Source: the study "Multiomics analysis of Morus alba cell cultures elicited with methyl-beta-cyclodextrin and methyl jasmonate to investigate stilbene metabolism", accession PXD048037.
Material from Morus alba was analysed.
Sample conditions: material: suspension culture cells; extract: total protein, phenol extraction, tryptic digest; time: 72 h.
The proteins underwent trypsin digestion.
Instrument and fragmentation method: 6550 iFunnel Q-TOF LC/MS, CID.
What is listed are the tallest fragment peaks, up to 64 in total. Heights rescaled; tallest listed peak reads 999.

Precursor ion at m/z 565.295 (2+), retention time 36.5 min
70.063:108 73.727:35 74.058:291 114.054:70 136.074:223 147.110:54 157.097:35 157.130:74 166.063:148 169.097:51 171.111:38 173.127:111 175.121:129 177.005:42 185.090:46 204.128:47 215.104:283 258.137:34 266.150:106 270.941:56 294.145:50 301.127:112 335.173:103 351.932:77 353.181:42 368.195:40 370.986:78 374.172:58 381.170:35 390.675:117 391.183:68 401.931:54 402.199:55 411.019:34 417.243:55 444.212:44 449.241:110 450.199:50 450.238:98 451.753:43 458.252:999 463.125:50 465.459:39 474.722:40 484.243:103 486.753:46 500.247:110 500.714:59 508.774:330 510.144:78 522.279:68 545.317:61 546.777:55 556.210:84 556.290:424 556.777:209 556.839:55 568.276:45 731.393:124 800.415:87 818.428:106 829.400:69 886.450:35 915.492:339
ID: (+42.01)-ATPSSVQEIR
Confidence: 0.95
Elemental formula: C47H80N14O18; Calculated monoisotopic mass: 1128.5775 Da; Matched intensity: 51%; Backbone bonds with an ion: 6 of 9; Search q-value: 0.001; Protein: Stilbene synthase (STS2, A0A1W6GW47); Residues: 2-11; Measured neutral mass: 1128.575 Da
Matched peaks:
ion	m/z
y8++	458.252
prec-H2O++	556.290
y8	915.492
y9++	508.774
b2	215.104
prec-NH3++	556.777
y1	175.121
y6	731.393
y8-H2O++	449.241
imm P	70.063
y7	818.428
y7-H2O	800.415
b1	114.054
y3	417.243
int. SSVQ	402.199
b3-H2O	294.145
int. SVQE	444.212
b4-H2O	381.170